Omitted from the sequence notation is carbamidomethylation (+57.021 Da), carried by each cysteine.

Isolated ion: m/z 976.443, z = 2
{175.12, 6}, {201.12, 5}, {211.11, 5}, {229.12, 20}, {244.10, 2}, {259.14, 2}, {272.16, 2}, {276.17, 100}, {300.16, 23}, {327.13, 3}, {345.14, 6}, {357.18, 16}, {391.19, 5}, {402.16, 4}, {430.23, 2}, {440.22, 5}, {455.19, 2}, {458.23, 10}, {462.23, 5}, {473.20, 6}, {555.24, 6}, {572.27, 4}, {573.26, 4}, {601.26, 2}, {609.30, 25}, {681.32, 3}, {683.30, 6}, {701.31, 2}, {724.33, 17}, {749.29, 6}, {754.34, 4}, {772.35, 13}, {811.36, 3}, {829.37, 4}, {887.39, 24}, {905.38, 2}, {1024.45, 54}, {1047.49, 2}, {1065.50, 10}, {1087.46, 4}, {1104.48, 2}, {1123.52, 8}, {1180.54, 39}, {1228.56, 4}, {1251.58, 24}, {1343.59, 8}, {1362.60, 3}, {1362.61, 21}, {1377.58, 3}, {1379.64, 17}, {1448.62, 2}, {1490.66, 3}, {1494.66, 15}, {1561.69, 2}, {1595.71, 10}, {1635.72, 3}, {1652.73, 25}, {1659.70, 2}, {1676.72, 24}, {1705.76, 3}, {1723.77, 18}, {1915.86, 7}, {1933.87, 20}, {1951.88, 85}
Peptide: [Formyl]-TVAGTDQAGVHYDFADTR
Match confidence: 70%
Competing matches: T[Formyl]VAGTDQAGVHYDFADTR (confidence 20%)
Measured neutral mass: 1950.871 Da
Interpreted peaks for the first candidate:
175.12,y1
276.17,y2
391.19,y3
462.23,y4
609.30,y5
724.33,y6
887.39,y7
1024.45,y8
1123.52,y9
1180.54,y10
1251.58,y11
1379.64,y12
1494.66,y13
1595.71,y14
1652.73,y15
1723.77,y16
229.12,b2
300.16,b3
357.18,b4
458.23,b5
573.26,b6
701.31,b7
772.35,b8
829.37,b9
1065.50,b11
1228.56,b12
1343.59,b13
1490.66,b14
1561.69,b15
1676.72,b16
259.14,y2-NH3
1362.60,y12-NH3
681.32,y12-H2O++
1635.72,y15-NH3
1705.76,y16-H2O
211.11,b2-H2O
440.22,b5-H2O
555.24,b6-H2O
683.30,b7-H2O
754.34,b8-H2O
811.36,b9-H2O
1047.49,b11-H2O
1659.70,b16-NH3
201.12,a2
272.16,a3
430.23,a5
1951.88,parent
244.10,int DQ
327.13,int TDQ-H2O
345.14,int TDQ
402.16,int GTDQ

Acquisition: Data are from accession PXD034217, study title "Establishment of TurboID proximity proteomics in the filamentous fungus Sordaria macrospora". Material from Sordaria macrospora was analysed. The digestion used trypsin. Note that the instrument was Q Exactive HF. Processing: isotope clusters collapsed and converted to charge 1; other peaks left as measured.